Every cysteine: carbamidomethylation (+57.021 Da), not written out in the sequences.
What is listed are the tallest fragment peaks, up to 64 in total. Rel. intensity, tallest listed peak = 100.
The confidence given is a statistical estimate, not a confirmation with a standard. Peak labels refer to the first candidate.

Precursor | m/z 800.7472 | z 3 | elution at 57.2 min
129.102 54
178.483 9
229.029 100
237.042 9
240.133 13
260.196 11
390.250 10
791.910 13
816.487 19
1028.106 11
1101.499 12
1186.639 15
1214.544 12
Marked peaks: b2-NH3+ 240.133 | y2+ 260.196 | y7+ 816.487 | b9+ 1101.499 | y10+ 1186.639
Top candidate: KQLDDKDEEINQQSQLVEKL
Chance of being right: 0.60

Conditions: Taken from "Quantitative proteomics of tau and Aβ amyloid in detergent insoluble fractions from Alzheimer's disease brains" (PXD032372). The sample was sourced from Homo sapiens. Sarkosyl-insoluble pellets from frontal cortex of Alzheimer's disease brains were analysed by quantitative proteomics to measure amyloid-beta and tau peptides and their modifications. All runs are from AD brains; there is no control group. Experimental condition: material: frontal cortex; clinical group: Alzheimer's disease. Protease: Lys-N. Spectra from Orbitrap Eclipse, fragmentation method HCD.